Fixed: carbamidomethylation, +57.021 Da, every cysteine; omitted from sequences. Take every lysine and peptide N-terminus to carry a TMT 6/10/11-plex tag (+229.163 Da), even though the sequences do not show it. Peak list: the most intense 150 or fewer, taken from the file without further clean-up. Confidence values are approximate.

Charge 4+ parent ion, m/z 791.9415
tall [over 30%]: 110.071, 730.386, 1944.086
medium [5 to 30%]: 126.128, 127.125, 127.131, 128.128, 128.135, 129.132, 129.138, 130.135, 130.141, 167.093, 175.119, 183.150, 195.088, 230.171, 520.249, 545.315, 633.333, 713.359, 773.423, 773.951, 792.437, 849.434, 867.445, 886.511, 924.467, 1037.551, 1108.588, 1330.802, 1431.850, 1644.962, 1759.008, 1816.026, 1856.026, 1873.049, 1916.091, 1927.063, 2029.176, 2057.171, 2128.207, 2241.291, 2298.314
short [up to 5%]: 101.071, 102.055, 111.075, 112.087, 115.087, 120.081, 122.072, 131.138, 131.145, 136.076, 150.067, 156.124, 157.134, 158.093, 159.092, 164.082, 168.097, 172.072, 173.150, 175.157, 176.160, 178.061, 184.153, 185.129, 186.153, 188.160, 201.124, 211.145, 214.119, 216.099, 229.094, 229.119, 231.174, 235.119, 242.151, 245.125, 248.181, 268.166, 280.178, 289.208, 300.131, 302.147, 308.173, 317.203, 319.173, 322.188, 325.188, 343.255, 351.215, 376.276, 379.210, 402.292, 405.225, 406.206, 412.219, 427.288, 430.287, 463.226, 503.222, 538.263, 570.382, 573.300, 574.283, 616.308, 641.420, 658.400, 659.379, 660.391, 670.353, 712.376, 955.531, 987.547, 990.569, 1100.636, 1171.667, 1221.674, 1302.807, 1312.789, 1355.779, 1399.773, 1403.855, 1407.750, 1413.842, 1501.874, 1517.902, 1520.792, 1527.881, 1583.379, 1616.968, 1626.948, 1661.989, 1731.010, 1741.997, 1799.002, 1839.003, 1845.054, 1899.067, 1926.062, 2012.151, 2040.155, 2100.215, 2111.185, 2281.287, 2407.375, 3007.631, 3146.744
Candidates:
1) SLDLDISKTNVNGGAIALGHPLGGSGSR (0.99)
Modifications: only the fixed ones
Molecular formula: C130[13C]8H232N38[15N]2O44
Monoisotopic mass: 3163.7355 Da
Precursor mass error: +0.4 ppm
Share of listed intensity explained: 91%
Backbone bonds with an ion: 24 of 27
Protein match: 3-ketoacyl-CoA thiolase, mitochondrial (ACAA2, P42765)
Order taken from the database: S7-K8, N10-V11, G26-S27
Fragment annotation: 110.07 [immonium H]; 111.08 [immonium H 13C]; 112.09 [immonium R-NH3]; 126.13 [reporter ion]; 127.13 [reporter ion]; 127.13 [reporter ion]; 128.13 [reporter ion]; 128.14 [reporter ion]; 129.13 [reporter ion]; 129.14 [reporter ion]; 130.14 [reporter ion]; 130.14 [reporter ion]; 131.14 [reporter ion]; 131.15 [reporter ion]; 157.13 [int AI-CO]; 158.09 [y1-NH3]; 167.09 [int GH-CO]; 168.10 [int GH-CO 13C]; 172.07 [int NG]; 175.12 [y1]; 183.15 [int PL-CO]; 184.15 [int PL-CO 13C]; 185.13 [int AI]; 195.09 [int GH]; 201.12 [int IS]; 211.15 [int PL]; 214.12 [int NV]; 216.10 [int TN]; 229.09 [int NGG]; 229.12 [int LD]; 230.17 [intact tag]; 231.17 [intact tag 13C]; 235.12 [int HP]; 242.15 [int GAI]; 245.13 [y2-NH3]; 268.17 [int PLG]; 289.21 [a1]; 300.13 [int NGGA]; 302.15 [y3-NH3]; 308.17 [int LGH]; 317.20 [b1]; 319.17 [y3]; 325.19 [int PLGG]; 379.21 [int ALGH]; 402.29 [a2]; 405.23 [int LGHP]; 406.21 [y4]; 412.22 [int PLGGS]; 430.29 [b2]; 463.23 [y5]; 503.22 [y6-NH3]; 520.25 [y6]; 545.32 [b3]; 616.31 [y7-NH3]; 633.33 [y7]; 658.40 [b4]; 660.39 [int SKTN]; 712.38 [y8-H2O]; 713.36 [y8-NH3]; 730.39 [y8]; 773.42 [b5]; 849.43 [y9-H2O]; 867.45 [y9]; 886.51 [b6]; 924.47 [y10]; 955.53 [b7-H2O]; 1037.55 [y11]; 1108.59 [y12]; 1221.67 [y13]; 1302.81 [a8]; 1312.79 [b8-H2O]; 1330.80 [b8]; 1403.86 [a9]; 1413.84 [b9-H2O]; 1431.85 [b9]; 1520.79 [y17]; 1527.88 [b10-H2O]; 1616.97 [a11]; 1626.95 [b11-H2O]; 1644.96 [b11]; 1731.01 [a12]; 1759.01 [b12]; 1799.00 [b13-NH3]; 1816.03 [b13]; 1845.05 [a14]; 1856.03 [b14-NH3]; 1873.05 [b14]; 1916.09 [a15]; 1926.06 [b15-H2O]; 1927.06 [b15-NH3]; 1944.09 [b15]; 2029.18 [a16]; 2040.16 [b16-NH3]; 2057.17 [b16]; 2100.22 [a17]; 2111.19 [b17-NH3]; 2128.21 [b17]; 2241.29 [b18]; 2281.29 [b19-NH3]; 2298.31 [b19]

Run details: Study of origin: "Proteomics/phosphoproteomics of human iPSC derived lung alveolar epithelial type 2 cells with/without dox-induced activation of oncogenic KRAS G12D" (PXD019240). Sample: Homo sapiens. Conditions of this sample: strain: iPSC line with NKX2-1 GFP and SFTPC tdTomato reporters; material: iPSC-derived alveolar epithelial type 2 cells; genotype: doxycycline-inducible KRAS G12D in AAVS1; extract: whole proteome; tmt mix: doxycycline vs vehicle. The protein sample was treated with trypsin for digestion. The spectra were recorded on Q Exactive HF-X. Fragments with a clear isotope pattern were recalculated as singly charged ions.